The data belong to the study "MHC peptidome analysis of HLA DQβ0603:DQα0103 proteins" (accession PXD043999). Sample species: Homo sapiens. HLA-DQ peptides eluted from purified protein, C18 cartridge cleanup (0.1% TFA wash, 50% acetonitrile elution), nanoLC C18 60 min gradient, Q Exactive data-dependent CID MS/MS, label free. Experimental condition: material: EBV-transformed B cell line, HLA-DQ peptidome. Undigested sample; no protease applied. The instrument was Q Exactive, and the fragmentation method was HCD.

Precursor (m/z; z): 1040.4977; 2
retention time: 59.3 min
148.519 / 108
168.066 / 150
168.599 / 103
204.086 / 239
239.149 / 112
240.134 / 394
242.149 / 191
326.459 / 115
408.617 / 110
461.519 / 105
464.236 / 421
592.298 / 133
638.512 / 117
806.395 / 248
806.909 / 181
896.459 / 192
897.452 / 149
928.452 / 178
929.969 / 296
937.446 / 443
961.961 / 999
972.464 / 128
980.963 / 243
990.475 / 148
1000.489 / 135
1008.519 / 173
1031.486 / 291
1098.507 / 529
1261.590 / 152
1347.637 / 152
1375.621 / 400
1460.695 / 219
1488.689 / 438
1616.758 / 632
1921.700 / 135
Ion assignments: y4+ at 464.236, y5+ at 592.298, y14++ at 806.395, y16++ at 928.452, b8+ at 896.459, b10+ at 1098.507, b11+ at 1261.590, b12+ at 1375.621, b13+ at 1488.689, b14+ at 1616.758, b16++ at 937.446, b17++ at 980.963, b17-NH3++ at 972.464, a13+ at 1460.695, precursor-H2O++ at 1031.486, internal IQ at 242.149
First choice: (pyro)-QLEDGRTLSDYNIQKEST
Est. probability: 0.99
Mods: cyclisation to pyroglutamate on the N-terminus
Molecular formula: C87H138N24O35
Theoretical neutral mass: 2078.9756 Da
Precursor mass error: +2.5 ppm
Backbone bonds with an ion: 10 of 17
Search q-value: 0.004
Stretches of unproven order: Q1-L2, E3-D4, G5-L8, S9-D10, K15-E16